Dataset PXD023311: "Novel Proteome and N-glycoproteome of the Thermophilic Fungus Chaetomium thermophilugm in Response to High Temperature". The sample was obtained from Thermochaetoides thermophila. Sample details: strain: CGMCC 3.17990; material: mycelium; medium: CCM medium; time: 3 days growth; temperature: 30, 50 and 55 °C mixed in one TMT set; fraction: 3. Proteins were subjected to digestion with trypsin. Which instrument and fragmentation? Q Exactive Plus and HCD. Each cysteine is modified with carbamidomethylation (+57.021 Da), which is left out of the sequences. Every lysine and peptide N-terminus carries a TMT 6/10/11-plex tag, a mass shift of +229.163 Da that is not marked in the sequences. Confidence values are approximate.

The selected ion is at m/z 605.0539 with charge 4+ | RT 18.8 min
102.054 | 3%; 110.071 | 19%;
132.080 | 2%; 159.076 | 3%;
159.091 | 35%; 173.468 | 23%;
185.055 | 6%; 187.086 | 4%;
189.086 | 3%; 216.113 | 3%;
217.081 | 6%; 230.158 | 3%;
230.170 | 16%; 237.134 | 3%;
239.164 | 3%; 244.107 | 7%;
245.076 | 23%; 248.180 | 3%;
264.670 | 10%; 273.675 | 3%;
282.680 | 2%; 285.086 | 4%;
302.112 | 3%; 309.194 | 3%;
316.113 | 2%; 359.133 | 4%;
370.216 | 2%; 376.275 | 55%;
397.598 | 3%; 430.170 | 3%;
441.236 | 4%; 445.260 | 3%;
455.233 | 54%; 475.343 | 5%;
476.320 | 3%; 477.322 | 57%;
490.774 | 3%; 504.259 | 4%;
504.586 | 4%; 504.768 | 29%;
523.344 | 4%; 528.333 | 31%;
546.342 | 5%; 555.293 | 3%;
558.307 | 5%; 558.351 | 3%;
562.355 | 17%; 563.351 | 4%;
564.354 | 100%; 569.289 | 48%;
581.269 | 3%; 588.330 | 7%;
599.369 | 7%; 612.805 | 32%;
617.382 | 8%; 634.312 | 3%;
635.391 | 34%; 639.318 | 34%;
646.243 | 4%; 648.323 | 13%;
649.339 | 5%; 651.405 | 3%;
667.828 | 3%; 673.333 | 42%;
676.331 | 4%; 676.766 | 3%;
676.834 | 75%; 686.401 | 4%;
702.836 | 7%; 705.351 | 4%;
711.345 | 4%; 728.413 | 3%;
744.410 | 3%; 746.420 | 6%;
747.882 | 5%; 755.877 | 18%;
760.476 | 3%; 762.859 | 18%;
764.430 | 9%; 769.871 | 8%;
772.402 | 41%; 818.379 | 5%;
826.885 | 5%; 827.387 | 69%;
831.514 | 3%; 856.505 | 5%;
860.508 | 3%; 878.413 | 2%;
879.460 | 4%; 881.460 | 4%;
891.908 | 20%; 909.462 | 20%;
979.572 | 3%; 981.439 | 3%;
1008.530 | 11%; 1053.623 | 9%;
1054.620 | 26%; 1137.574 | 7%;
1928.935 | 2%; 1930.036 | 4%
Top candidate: GGVDDVHVESAGWDEASTK - 0.99
Modifications: only the fixed ones | Theoretical neutral mass: 2416.1912 Da | Mass error: -2.0 ppm | Share of listed intensity explained: 75% | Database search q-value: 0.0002 | Source protein: Putative nicotinamide mononucleotide transmembrane transporter protein (CTHT_0050380, G0SD11) | Species: Chaetomium thermophilum | Neutral mass: 2416.186 Da | Order taken from the database: G1-D4
Annotated peaks:
  376.275 y1+
  477.322 y2+
  239.164 y2++
  564.354 y3+
  282.680 y3++
  635.391 y4+
  764.430 y5+
  879.460 y6+
  558.307 b4+
  673.333 b5+
  772.402 b6+
  909.462 b7+
  455.233 b7++
  1008.530 b8+
  504.768 b8++
  1137.574 b9+
  569.289 b9++
  612.805 b10++
  648.323 b11++
  676.834 b12++
  769.871 b13++
  827.387 b14++
  891.908 b15++
  230.158 y2-H2O++
  546.342 y3-H2O+
  273.675 y3-H2O++
  617.382 y4-H2O+
  309.194 y4-H2O++
  746.420 y5-H2O+
  639.318 b11-H2O++
  667.828 b12-H2O++
  818.379 b14-H2O++
  744.410 a6+
  881.460 a7+
  159.076 int SA
  189.086 int ST
  216.113 int GW-CO
  217.081 int ES
  237.134 int VH
  244.107 int GW
  245.076 int DE
  302.112 int WD
  316.113 int DEA
  359.133 int GWD
  430.170 int AGWD
  102.054 imm. E
  110.071 imm. H
  159.091 imm. W
  230.170 tag ion